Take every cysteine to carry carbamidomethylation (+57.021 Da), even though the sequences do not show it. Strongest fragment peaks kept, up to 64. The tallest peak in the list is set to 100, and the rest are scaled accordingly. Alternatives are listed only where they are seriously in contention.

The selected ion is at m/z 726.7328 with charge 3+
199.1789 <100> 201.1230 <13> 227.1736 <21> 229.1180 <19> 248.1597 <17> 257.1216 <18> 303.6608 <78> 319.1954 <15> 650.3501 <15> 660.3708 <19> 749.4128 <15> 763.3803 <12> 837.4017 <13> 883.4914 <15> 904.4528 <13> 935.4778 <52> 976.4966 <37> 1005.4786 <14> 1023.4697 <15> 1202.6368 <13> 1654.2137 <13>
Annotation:
y2: 248.16
y3: 319.20
y6: 650.35
y7: 749.41
y9: 935.48
y18(2+): 976.50
b2: 227.17
y4-17(2+): 201.12
a2: 199.18
int(ID): 229.12
int(ANA): 257.12
Leading candidate: IIANAFKDEKIDAVMTVATK (0.90)
Modified residues: none
Monoisotopic mass: 2177.1766 Da
Precursor error: -0.0 ppm
Intensity explained: 61%
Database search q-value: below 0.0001
From protein: Pur operon repressor (purR, A0AAX1K0C5)
Precursor neutral mass: 2177.177 Da

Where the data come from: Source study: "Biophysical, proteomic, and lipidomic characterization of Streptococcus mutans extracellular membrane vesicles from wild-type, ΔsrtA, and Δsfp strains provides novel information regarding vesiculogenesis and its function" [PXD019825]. Taxon: Streptococcus mutans serotype C. The sample: material: cytoplasmic membrane; medium: Terleckyj defined medium; genotype: wild type. Proteins were subjected to digestion with trypsin. The spectra were recorded on Q Exactive HF.